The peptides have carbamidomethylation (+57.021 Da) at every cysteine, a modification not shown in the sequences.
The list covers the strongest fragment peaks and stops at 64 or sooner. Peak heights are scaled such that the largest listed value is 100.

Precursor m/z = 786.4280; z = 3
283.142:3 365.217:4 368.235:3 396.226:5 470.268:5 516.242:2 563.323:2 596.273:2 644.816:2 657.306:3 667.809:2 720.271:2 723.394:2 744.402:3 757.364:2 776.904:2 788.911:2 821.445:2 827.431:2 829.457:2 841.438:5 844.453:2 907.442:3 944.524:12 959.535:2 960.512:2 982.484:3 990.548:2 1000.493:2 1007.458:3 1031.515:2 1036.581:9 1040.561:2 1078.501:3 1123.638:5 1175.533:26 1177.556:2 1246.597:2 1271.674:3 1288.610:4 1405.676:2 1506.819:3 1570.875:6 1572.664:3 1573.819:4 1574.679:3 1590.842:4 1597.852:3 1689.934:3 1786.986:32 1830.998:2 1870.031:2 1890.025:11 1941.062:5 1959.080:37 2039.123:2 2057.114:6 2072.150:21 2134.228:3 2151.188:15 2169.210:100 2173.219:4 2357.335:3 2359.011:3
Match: GMPIATPVFDGAKEAEIKELLK (90%)
Elemental formula: C107H177N25O32S | Calculated mass: 2356.2712 Da | Mass error: -3.8 ppm | Matched intensity: 57% | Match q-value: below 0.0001 | From protein: DNA-directed RNA polymerase subunit beta (rpoB, P0A8V4) | Protein positions: 1179-1200 | Observed mass: 2356.262 Da
Fragment matches: [(2169.210, "y20"), (1959.080, "y18"), (1786.986, "y16"), (2072.150, "y19"), (2151.188, "y20-H2O"), (944.524, "y17++"), (1036.581, "y19++"), (1941.062, "y18-H2O"), (1689.934, "y15"), (516.242, "int PVFDG"), (1870.031, "y17-H2O")]

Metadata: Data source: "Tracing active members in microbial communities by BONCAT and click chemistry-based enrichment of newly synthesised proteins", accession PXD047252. Organisms in this study: Saccharomyces cerevisiae and Escherichia coli str. K-12 substr. W3110. Digestion protease: trypsin. The instrument was Bruker Daltonics timsTOF series.